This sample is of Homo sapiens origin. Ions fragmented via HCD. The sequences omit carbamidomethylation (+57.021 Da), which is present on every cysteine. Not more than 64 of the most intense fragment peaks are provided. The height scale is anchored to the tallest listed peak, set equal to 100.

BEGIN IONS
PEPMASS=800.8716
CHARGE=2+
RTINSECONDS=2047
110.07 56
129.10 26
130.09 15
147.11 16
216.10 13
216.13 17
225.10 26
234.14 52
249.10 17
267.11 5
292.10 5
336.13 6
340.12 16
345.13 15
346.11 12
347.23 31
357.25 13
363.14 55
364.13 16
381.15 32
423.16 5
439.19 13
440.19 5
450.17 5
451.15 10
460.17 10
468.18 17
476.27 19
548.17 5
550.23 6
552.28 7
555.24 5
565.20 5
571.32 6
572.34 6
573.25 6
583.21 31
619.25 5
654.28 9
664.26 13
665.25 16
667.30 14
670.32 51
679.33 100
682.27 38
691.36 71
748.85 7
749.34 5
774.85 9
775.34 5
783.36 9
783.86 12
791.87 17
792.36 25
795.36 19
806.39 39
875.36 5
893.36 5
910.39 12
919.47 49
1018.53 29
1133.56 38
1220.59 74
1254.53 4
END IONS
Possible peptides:
* NEHSDVIDSQELSK (0.99)
PTMs: none | Elemental formula: C65H105N19O28 | Monoisotopic mass: 1599.7376 Da | Mass error: -5.6 ppm | Backbone bonds with an ion: 11 of 13
Fragment annotation: 110.07 [imm H]; 129.10 [y1-H2O]; 130.09 [y1-NH3]; 147.11 [y1]; 216.10 [a2]; 216.13 [y2-H2O]; 225.10 [HS internal]; 234.14 [y2]; 249.10 [EH-H2O internal]; 267.11 [EH internal]; 340.12 [HSD internal]; 347.23 [y3]; 363.14 [b3-H2O]; 364.13 [b3-NH3]; 381.15 [b3]; 439.19 [HSDV internal]; 440.19 [a4]; 450.17 [b4-H2O]; 451.15 [b4-NH3]; 460.17 [DSQE internal]; 468.18 [b4]; 476.27 [y4]; 565.20 [b5-H2O]; 583.21 [b5]; 619.25 [b11-NH3++]; 664.26 [b6-H2O]; 665.25 [b6-NH3]; 670.32 [y12-H2O++]; 679.33 [y12++]; 682.27 [b6]; 691.36 [y6]; 791.87 [p-H2O++]; 792.36 [p-NH3++]; 795.36 [b7]; 806.39 [y7]; 893.36 [b8-NH3]; 910.39 [b8]; 919.47 [y8]; 1018.53 [y9]; 1133.56 [y10]; 1220.59 [y11]; 1254.53 [b11]